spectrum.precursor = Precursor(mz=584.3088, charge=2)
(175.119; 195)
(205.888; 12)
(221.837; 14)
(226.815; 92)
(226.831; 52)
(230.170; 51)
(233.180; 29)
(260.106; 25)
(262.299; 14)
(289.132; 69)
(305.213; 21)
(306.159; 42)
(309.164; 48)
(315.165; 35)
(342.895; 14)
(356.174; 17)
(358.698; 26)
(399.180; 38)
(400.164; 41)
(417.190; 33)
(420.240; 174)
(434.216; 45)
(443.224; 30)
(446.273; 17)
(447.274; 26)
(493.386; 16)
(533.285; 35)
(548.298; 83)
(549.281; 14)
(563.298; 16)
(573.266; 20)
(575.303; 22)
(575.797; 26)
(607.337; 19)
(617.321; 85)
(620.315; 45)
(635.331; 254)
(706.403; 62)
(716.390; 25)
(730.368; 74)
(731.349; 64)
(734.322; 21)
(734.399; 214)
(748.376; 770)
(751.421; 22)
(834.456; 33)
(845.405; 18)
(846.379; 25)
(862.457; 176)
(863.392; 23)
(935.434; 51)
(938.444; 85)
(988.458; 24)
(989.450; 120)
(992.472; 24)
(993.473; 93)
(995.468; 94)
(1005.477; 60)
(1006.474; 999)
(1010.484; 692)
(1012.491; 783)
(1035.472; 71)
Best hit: [TMTpro]-DQSVQMR 99%
Error: -0.7 ppm | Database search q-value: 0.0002 | From protein: Flp pilus assembly protein TadC (tadC, Q6MQJ6) | Protein positions: 205-211 | Species: Bdellovibrio bacteriovorus | Neutral mass: 1166.603 Da | Order not shown by the fragments: none
Ions assigned: y1 = 175.12 | y2 = 306.16 | y3 = 434.22 | y4 = 533.29 | y5 = 620.32 | y6 = 748.38 | b1 = 420.24 | b2 = 548.30 | b3 = 635.33 | b4 = 734.40 | b5 = 862.46 | y2-NH3 = 289.13 | y3-NH3 = 417.19 | y6-H2O = 730.37 | y6-NH3 = 731.35 | b3-H2O = 617.32 | b4-H2O = 716.39 | a3 = 607.34 | a4 = 706.40 | p-H2O²⁺ = 575.30 | p-NH3²⁺ = 575.80 | int QSV = 315.17 | int QSVQ = 443.22 | tag ion = 305.21

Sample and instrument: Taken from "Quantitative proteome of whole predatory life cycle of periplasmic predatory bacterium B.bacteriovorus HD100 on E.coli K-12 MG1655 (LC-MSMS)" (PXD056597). The sample originates from Bdellovibrio bacteriovorus HD100. The sample: strain: HD100 and K-12 MG1655; material: cell pellet; genotype: wild type; medium: Ca/HEPES buffer. Digestion: trypsin. The data come from Orbitrap Fusion Lumos.